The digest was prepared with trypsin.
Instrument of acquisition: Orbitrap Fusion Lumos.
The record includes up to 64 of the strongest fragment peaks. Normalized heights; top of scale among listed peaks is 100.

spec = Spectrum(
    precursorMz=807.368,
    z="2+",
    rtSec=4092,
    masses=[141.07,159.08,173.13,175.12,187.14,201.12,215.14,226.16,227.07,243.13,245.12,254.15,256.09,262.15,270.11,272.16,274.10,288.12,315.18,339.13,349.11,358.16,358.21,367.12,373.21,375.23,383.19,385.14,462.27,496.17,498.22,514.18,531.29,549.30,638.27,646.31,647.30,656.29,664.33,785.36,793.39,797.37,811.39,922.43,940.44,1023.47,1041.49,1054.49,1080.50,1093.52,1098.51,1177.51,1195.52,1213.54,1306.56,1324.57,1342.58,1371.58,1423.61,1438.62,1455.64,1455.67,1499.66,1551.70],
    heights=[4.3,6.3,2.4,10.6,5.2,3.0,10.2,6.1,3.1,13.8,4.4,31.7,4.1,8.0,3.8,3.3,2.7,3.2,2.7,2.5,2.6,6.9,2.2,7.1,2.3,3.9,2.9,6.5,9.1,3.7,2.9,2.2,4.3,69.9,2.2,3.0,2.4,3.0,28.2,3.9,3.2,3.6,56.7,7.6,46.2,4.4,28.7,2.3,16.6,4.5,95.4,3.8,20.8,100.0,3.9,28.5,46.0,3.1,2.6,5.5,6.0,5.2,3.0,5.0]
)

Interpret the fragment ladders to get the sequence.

Converting the precursor at m/z 807.368 (2+) to neutral mass gives 1612.721 Da.

y fragments, read from the C-terminus, starting with one water and one proton (19.018):
y1 175.12: +156.10 = R
y2 262.15: +87.03 = S
y3 375.23: +113.08 = L/I
y4 462.27: +87.04 = S
y5 549.30: +87.03 = S
y6 664.33: +115.03 = D
y7 811.39: +147.06 = F
y8 940.44: +129.05 = E
y9 1041.49: +101.05 = T
y10 1098.51: +57.02 = G
y11 1213.54: +115.03 = D
y12 1342.58: +129.04 = E
y13 1455.67: +113.09 = L/I
Gap from the last y ion to MH+: 158.06 = a mass that would fit A + S, or G + T

b ladder from the N-terminus, baseline proton = 1.007:
b2 159.08: +158.07 = a mass that would fit A + S, or G + T
b3 272.16: +113.08 = L/I

What the steps support is [158.07]LEDGTEFDSSLSR; they leave the rest open. Leu and Ile weigh the same, so both are written L.

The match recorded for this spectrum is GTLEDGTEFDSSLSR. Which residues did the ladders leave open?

GT accounts for the 158.07 gap (calc. 158.069).
Peptide mass: 1612.722 Da (calculated).

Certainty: 0.99
Annotation: 141.07 = b2-H2O, 159.08 = b2, 173.13 = internal SL-CO, 175.12 = y1, 187.14 = internal TL-CO, 201.12 = internal SL, 215.14 = internal TL, 243.13 = internal LE, 245.12 = y2-NH3, 254.15 = b3-H2O, 256.09 = internal DGT-H2O, 262.15 = y2, 270.11 = internal GTE-H2O, 272.16 = b3, 274.10 = internal DGT, 288.12 = internal GTE, 358.16 = internal LED, 358.21 = y3-NH3, 375.23 = y3, 383.19 = b4-H2O, 462.27 = y4, 498.22 = b5-H2O, 531.29 = y5-H2O, 549.30 = y5, 647.30 = y6-NH3, 656.29 = b7-H2O, 664.33 = y6, 793.39 = y7-H2O, 811.39 = y7, 922.43 = y8-H2O, 940.44 = y8, 1023.47 = y9-H2O, 1041.49 = y9, 1080.50 = y10-H2O, 1098.51 = y10, 1195.52 = y11-H2O, 1213.54 = y11, 1324.57 = y12-H2O, 1342.58 = y12, 1438.62 = y13-NH3, 1455.67 = y13